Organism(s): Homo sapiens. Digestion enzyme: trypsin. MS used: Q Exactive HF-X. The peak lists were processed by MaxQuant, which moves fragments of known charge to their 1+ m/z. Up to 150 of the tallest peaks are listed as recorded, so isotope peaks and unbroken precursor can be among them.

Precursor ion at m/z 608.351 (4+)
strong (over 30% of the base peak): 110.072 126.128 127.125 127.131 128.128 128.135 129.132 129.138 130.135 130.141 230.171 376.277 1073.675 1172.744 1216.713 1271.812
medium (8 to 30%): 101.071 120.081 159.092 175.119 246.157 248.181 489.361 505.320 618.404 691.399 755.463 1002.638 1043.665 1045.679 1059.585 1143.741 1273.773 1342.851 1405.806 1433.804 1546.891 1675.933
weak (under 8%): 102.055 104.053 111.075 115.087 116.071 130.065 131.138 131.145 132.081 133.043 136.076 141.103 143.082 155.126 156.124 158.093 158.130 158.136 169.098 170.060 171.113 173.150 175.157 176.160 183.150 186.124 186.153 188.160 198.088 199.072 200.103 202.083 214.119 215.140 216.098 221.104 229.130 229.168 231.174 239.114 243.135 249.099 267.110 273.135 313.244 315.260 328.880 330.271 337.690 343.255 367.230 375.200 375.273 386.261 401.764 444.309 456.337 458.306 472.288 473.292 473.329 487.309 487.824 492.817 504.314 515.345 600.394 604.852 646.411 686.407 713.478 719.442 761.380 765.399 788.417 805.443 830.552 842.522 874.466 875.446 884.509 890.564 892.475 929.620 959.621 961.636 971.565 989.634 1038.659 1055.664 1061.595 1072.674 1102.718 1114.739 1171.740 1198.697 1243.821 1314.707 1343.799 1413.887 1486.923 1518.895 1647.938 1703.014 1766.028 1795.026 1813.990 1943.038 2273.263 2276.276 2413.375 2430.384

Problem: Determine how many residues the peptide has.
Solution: Length: 14 residues.

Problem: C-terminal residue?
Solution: Lysine, i.e. K.

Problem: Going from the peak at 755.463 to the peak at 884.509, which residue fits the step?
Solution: Between the peaks lies a gap of 129.046, matching glutamate (E), for which the residue mass is 129.043.

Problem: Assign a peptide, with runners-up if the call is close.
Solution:
1. NVK(tmt)DK(tmt)VMC(cam)IEHEIK(tmt) | 99%

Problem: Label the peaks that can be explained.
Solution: y1 = 376.277, y2 = 489.361, y3 = 618.404, y4 = 755.463, y5 = 884.509, b2 = 214.119, b4 = 686.407, b5 = 1043.665, b7 = 1273.773, b8 = 1433.804, b9 = 1546.891, b10 = 1675.933, y3-H2O = 600.394, a2 = 186.124, a8 = 1405.806, a9 = 1518.895, a10 = 1647.938, prec = 2430.384, int. K(tmt)DK(tmt) = 830.552, int. VK(tmt)DK(tmt) = 929.620, imm. E = 102.055, imm. M = 104.053, imm. H = 110.072, imm. C(cam) = 133.043, intact tag = 230.171, reporter ion = 126.128, reporter ion = 127.125, reporter ion = 127.131, reporter ion = 128.128, reporter ion = 128.135, reporter ion = 129.132, reporter ion = 129.138, reporter ion = 130.135, reporter ion = 130.141, reporter ion = 131.138, reporter ion = 131.145, imm. H iso1 = 111.075, intact tag iso1 = 231.174

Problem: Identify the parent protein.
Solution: Signal transducer and activator of transcription 1-alpha/beta (STAT1, P42224), residues 148 to 161.

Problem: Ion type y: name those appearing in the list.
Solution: y1, y2, y3, y4 and y5.